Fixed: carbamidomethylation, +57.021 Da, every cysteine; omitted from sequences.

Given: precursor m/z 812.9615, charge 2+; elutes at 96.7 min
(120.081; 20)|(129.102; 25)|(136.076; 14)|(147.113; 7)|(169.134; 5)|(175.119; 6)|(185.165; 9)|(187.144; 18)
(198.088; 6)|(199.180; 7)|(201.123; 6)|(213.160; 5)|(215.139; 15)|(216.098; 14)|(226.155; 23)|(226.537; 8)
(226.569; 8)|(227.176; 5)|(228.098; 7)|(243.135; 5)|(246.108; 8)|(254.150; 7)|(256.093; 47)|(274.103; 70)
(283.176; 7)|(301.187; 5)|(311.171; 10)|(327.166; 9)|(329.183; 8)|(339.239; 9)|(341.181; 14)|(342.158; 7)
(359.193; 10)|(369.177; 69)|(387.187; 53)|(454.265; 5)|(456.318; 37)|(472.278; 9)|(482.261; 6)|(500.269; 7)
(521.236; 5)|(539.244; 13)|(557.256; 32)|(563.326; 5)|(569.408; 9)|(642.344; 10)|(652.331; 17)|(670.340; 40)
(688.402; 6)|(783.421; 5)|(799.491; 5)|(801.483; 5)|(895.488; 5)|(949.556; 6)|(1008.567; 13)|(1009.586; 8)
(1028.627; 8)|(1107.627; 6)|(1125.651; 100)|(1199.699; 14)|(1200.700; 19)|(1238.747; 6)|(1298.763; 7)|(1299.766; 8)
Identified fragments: 456.318 -> y4, 799.491 -> y7, 1125.651 -> y11, 563.326 -> y11 2+, 274.103 -> b3, 387.187 -> b4, 500.269 -> b5, 213.160 -> y2-H2O, 256.093 -> b3-H2O, 369.177 -> b4-H2O, 482.261 -> b5-H2O, 246.108 -> a3, 359.193 -> a4, 472.278 -> a5, 187.144 -> internal TL-CO, 199.180 -> internal LI-CO, 215.139 -> internal TL, 226.155 -> internal PK, 227.176 -> internal LI, 243.135 -> internal EI, 327.166 -> internal PSAA, 339.239 -> internal IPK, 557.256 -> internal PSAATE
Candidate peptides:
  DGTLIPSAATEIPKLV (0.90)
Modifications: none
Share of listed intensity explained: 58%
Backbone bonds with an ion: 5 of 15
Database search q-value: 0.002
Protein match: ABC-type dipeptide transport system, periplasmic component (Ferpe_1462, H9UDD8)
Neutral mass: 1623.908 Da
Order taken from the database: D1-T3, P6-A9, T10-I12, P13-V16

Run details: The material is from Fervidobacterium pennivorans DSM 9078. Digestion enzyme: trypsin. The mass spectrometer used for acquisition was Orbitrap Exploris 480.